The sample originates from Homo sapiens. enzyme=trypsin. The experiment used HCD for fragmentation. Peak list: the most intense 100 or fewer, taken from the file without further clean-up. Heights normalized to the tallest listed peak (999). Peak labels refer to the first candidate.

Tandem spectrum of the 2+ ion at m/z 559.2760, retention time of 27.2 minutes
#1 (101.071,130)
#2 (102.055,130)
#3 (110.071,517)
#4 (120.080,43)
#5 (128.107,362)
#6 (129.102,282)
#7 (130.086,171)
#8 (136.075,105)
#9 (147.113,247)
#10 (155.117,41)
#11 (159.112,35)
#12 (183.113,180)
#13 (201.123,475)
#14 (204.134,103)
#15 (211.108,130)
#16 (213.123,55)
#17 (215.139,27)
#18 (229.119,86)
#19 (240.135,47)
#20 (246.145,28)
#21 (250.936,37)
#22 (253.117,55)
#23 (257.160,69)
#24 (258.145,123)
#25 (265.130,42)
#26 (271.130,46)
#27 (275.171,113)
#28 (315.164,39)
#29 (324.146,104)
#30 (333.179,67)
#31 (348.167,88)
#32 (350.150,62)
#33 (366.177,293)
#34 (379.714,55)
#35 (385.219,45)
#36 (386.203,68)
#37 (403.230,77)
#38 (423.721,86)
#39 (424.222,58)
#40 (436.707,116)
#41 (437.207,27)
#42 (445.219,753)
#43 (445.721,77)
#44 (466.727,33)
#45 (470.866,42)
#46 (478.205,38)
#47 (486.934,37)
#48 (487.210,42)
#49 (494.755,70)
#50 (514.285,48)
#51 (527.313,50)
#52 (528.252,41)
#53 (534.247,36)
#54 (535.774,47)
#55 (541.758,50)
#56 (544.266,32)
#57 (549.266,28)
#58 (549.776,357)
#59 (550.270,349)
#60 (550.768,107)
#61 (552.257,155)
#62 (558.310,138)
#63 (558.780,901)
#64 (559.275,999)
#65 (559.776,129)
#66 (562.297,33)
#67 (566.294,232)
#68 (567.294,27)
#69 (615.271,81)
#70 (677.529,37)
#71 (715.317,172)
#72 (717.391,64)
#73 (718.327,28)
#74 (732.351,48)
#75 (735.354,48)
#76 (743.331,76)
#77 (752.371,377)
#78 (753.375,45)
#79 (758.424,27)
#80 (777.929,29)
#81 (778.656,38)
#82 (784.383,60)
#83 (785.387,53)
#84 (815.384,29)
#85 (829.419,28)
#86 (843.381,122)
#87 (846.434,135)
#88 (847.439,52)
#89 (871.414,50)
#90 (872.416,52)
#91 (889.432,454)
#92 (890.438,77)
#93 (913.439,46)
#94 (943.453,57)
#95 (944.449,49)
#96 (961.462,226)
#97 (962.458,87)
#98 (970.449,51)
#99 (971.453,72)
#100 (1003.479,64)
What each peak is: 101.07 = immonium Q, 102.06 = a1, 110.07 = immonium H, 129.10 = y1-H2O, 130.09 = y1-NH3, 136.08 = immonium Y, 147.11 = y1, 201.12 = a2, 211.11 = b2-H2O, 229.12 = b2, 257.16 = y2-H2O, 258.15 = y2-NH3, 275.17 = y2, 324.15 = internal-HW, 348.17 = b3-H2O, 350.15 = internal-WY, 366.18 = b3, 385.22 = y3-H2O, 386.20 = y3-NH3, 403.23 = y3, 436.71 = y6-NH3++, 437.21 = y6-NH3++ iso1, 445.22 = y6++, 445.72 = y6++ iso1, 478.21 = internal-WYQ, 487.21 = internal-HWY, 494.76 = y7++, 534.25 = b4-H2O, 549.27 = y4-NH3, 550.27 = precursor-H2O++, 550.77 = precursor-H2O++ iso1, 552.26 = b4, 559.28 = precursor++, 559.78 = precursor++ iso1, 566.29 = y4, 567.29 = y4 iso1, 615.27 = internal-HWYQ, 715.32 = b5, 735.35 = y5-NH3, 752.37 = y5, 753.38 = y5 iso1, 815.38 = a6, 843.38 = b6, 889.43 = y6, 890.44 = y6 iso1
ID: [+42.0106]-SVHWYQQK
Conf.: near certain, 99%
Close rivals: none
Modifications: acetylation on the N-terminus; Formula: C52H72N14O14; Monoisotopic mass: 1116.5352 Da; Intensity explained: 63%; Protein match: Immunoglobulin lambda variable 3-21 (IGLV3-21, P80748); Residues: 50-57; Species: Homo sapiens; Order not shown by the fragments: none